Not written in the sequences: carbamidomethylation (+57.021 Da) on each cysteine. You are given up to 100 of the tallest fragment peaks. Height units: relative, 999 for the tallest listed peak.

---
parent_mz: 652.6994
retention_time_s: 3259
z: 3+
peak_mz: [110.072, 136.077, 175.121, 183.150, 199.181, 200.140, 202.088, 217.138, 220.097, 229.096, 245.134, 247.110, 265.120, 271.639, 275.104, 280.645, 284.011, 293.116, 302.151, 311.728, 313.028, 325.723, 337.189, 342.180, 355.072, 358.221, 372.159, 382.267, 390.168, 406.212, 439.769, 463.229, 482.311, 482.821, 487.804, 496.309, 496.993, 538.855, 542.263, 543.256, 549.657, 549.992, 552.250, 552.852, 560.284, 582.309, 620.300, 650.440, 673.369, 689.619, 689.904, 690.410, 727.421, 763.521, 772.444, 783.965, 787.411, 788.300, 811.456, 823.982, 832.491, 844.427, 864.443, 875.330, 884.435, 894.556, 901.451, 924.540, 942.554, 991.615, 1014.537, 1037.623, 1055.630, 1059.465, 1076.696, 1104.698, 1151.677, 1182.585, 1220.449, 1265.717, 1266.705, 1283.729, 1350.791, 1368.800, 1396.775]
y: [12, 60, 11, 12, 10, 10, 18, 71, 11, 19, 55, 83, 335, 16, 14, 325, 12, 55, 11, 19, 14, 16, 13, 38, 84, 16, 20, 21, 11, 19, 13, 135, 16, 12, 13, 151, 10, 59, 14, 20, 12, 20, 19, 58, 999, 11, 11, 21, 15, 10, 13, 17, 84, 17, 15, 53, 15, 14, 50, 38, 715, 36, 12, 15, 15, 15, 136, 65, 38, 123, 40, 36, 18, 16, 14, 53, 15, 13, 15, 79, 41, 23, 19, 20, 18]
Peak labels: {"175.121": "y1 +R", "406.212": "y4 +SSG", "463.229": "y5 +G", "560.284": "y6 +P", "280.645": "y6^2", "673.369": "y7 +L", "337.189": "y7^2", "787.411": "y8 +N", "844.427": "y9 +G", "901.451": "y10 +G", "1014.537": "y11 +I", "727.421": "y15^2", "783.965": "y16^2 +L", "832.491": "y17^2 +P", "293.116": "b2 +EY", "390.168": "b3 +P", "942.554": "b8", "1055.630": "b9 +I", "1283.729": "b12 +GGN", "302.151": "y3-NH3", "543.256": "y6-NH3", "271.639": "y6-H2O^2", "884.435": "y10-NH3", "690.410": "y14-NH3^2", "823.982": "y17-NH3^2", "275.104": "b2-H2O", "372.159": "b3-H2O", "542.263": "b5-H2O", "811.456": "b7-H2O", "924.540": "b8-H2O", "1037.623": "b9-H2O", "1151.677": "b11-H2O", "1265.717": "b12-H2O", "1266.705": "b12-NH3", "689.904": "b13-H2O^2", "265.120": "a2", "229.096": "internal GGN", "342.180": "internal IGGN", "650.440": "internal PLGRIL", "136.077": "imm. Y"}
Potential peptides:
1. EYPLGRILIGGNLPGSSGR 99%
Mods: none
Formula: C86H142N26O26
Calculated mass: 1955.0589 Da
Precursor mass error: +8.9 ppm
Share of listed intensity explained: 74%
Bonds covered: 12 of 18
Protein match: Protein-arginine deiminase type-3 (PADI3, Q9ULW8)
Residues: 422-440

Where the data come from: This one is from Homo sapiens. The proteins had been digested by trypsin. Dissociation method: HCD.